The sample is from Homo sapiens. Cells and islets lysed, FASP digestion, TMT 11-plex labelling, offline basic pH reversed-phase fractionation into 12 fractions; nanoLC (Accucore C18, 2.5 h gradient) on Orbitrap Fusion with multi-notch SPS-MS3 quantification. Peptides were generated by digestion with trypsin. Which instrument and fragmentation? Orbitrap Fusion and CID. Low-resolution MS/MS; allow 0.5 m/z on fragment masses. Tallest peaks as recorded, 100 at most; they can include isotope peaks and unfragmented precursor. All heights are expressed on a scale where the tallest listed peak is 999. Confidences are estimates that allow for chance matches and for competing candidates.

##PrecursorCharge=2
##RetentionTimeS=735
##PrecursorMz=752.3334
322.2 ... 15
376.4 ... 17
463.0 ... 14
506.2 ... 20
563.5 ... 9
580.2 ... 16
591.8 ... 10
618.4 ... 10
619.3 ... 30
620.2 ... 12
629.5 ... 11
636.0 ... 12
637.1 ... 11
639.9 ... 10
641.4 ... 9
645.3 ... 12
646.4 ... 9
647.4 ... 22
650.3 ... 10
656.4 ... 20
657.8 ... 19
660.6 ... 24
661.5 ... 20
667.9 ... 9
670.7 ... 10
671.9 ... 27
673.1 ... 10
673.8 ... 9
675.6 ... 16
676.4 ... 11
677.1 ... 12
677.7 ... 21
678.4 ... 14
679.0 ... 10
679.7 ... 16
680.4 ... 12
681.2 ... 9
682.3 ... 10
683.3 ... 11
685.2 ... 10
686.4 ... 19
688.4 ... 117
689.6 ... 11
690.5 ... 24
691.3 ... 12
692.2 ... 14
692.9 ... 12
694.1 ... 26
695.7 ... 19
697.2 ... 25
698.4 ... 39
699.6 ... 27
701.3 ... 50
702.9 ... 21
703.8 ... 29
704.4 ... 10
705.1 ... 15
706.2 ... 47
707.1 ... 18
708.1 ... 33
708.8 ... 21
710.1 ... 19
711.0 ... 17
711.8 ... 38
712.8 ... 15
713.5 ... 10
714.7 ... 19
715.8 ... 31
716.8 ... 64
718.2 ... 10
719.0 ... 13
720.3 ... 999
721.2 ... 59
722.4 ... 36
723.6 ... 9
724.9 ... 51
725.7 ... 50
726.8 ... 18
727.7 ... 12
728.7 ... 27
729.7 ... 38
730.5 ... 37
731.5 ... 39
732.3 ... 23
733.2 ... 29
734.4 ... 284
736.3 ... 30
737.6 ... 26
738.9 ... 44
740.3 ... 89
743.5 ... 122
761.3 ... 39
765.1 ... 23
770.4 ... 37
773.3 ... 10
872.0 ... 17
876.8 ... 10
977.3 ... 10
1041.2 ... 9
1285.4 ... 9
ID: [TMT6plex]-M[Oxidation]EGSDFESSGGR, 90%
Formula: C57[13C]4H95N16[15N]O25S
Calculated monoisotopic mass: 1502.6510 Da
Mass error: +0.8 ppm
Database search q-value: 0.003
Protein's organism: Homo sapiens
Measured neutral mass: 1502.652 Da
Assigned peaks:
ion	m/z
b2	506.2
p-H2O 2+	743.5